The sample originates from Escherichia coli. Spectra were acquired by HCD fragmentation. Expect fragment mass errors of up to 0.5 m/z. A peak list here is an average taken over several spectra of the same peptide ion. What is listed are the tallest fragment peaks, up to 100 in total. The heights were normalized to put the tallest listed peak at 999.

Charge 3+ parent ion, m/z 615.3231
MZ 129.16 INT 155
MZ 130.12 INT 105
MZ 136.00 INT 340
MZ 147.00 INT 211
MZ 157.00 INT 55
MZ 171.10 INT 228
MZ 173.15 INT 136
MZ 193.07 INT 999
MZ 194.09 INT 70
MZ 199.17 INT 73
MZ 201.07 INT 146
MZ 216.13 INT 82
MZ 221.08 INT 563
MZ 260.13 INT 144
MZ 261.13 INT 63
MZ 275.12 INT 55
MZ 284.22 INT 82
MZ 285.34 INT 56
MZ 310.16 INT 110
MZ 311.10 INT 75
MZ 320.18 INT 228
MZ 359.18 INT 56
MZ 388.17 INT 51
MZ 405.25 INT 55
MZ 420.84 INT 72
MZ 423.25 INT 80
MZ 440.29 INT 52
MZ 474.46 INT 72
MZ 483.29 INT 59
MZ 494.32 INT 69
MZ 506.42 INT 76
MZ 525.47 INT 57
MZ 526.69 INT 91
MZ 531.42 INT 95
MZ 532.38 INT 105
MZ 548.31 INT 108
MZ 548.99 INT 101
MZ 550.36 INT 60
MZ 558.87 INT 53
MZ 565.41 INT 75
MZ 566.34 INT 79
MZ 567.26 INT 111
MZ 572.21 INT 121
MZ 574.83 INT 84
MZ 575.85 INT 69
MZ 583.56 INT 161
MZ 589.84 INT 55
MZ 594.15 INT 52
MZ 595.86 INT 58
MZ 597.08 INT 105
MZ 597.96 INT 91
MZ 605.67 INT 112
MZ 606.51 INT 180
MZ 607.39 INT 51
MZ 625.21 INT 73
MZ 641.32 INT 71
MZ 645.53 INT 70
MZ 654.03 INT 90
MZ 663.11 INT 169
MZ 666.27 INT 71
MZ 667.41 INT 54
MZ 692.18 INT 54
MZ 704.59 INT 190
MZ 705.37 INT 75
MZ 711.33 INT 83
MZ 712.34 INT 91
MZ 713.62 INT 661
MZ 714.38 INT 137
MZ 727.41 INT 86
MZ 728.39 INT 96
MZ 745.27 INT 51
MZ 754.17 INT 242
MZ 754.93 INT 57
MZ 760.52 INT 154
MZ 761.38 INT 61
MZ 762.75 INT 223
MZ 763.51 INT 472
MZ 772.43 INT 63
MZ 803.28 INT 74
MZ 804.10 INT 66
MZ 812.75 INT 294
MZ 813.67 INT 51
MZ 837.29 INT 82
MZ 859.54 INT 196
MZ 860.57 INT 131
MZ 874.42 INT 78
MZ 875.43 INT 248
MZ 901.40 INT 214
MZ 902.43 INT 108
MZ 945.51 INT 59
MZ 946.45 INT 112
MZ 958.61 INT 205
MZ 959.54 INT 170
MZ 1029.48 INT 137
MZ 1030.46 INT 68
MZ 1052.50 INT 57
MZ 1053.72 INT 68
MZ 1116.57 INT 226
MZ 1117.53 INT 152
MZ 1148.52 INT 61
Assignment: GYVVTNN[Deamidated]HVVDNATVIK
Probability correct: 0.55
Next best: GYVVTN[Deamidated]NHVVDNATVIK, 0.40
The doubt is over which residue is modified.
Source protein: Periplasmic serine endoprotease DegP (degP, P0C0V0) | Position in protein: 124-140 | Species: Escherichia coli
Ions assigned under the best match:
129.16,y1-H2O
136.00,immonium Y
147.00,y1
193.07,a2
221.08,b2
260.13,y2
320.18,b3
531.42,y5
548.31,y10^2+
645.53,y6
654.03,y12-H2O^2+
663.11,y12^2+
704.59,y13-H2O^2+
713.62,y13^2+
760.52,y7
761.38,y7 iso1
812.75,y15^2+
859.54,y8
860.57,y8 iso1
958.61,y9